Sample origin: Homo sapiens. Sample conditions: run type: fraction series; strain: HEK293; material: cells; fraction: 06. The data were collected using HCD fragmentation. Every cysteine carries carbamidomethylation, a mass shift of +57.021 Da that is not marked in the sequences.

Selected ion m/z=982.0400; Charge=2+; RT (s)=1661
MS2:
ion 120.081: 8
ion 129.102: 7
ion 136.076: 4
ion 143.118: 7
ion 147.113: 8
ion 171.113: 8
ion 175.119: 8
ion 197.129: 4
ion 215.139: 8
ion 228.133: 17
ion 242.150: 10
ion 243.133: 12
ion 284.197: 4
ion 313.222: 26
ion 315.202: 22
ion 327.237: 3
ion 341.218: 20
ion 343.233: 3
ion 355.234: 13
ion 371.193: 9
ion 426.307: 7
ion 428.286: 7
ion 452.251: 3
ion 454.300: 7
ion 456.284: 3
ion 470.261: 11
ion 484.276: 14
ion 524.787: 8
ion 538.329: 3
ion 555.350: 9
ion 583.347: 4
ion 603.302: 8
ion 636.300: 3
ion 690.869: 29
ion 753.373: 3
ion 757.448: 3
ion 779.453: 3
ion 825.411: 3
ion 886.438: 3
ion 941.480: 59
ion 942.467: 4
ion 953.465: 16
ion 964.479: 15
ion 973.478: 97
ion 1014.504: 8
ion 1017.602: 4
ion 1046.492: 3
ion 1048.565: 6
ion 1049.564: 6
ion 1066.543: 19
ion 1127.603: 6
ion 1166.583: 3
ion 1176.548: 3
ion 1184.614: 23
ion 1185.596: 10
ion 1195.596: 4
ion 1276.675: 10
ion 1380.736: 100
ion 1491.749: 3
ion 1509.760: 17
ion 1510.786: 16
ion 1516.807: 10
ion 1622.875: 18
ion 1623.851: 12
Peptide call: VAGILEPVGLQEEAELPAK (99%)
PTMs: none | Theoretical neutral mass: 1962.0674 Da | Precursor error: -1.0 ppm | Share of listed intensity explained: 50% | Bonds covered: 12 of 18 | Protein: Outer kinetochore KNL1 complex subunit ZWINT (ZWINT, O95229) | Position in protein: 19-37 | Organism: Homo sapiens | Precursor neutral mass: 1962.065 Da
Labelled peaks: 147.113 is y1 +K, 315.202 is y3 +PA, 428.286 is y4 +L, 886.438 is y8, 1014.504 is y9 +Q, 1127.603 is y10 +L, 1184.614 is y11 +G, 1380.736 is y13 +PV, 690.869 is y13++, 1509.760 is y14 +E, 1622.875 is y15 +L, 171.113 is b2 +VA, 228.133 is b3 +G, 341.218 is b4 +I, 454.300 is b5 +L, 583.347 is b6 +E, 779.453 is b8 +PV, 129.102 is y1-H2O, 1166.583 is y11-H2O, 1491.749 is y14-H2O, 143.118 is a2, 313.222 is a4, 426.307 is a5, 555.350 is a6, 242.150 is internal AGI, 284.197 is internal GIL, 355.234 is internal AGIL, 371.193 is internal LQE